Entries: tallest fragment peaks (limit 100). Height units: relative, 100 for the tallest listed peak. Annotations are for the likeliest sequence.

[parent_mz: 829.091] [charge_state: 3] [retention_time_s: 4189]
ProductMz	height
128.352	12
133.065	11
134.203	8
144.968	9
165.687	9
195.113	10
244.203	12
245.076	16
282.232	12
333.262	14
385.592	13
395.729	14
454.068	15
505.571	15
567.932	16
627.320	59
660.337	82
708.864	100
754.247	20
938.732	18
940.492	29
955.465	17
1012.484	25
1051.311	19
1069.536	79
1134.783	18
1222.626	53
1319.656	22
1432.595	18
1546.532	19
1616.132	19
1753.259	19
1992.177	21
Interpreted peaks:
- 627.320: y6
- 955.465: y9
- 1012.484: y10
- 1222.626: y12
- 1319.656: y13
- 660.337: y13^2
- 708.864: y14^2
- 940.492: b8
- 1069.536: b9
- 195.113: internal-PP
- 245.076: internal-DE
Peptide matches:
  RVPDLLMDEPPPLGEQAGPNPSR	90%
Calculated mass: 2484.2431 Da
Intensity explained: 60%
Bonds covered: 7 of 22
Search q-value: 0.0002
Protein match: Osmotically inducible protein OsmC (THSYN_06815, A0A2K8U541)
Residues: 27-49
Taxon: Candidatus Thiodictyon

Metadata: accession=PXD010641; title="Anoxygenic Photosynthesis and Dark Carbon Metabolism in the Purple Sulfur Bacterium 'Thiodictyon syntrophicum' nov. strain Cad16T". The origin of the sample is Candidatus Thiodictyon syntrophicum str. Cad16. Recorded for this sample: strain: Cad16T; genome: GCA_002813775.1; material: cells from in situ dialysis bag culture; medium: autotrophic Pfennig's medium II; setting: Lake Cadagno chemocline, in situ. Digestion was done with trypsin. MS2 spectra: HCD, acquired on Q Exactive.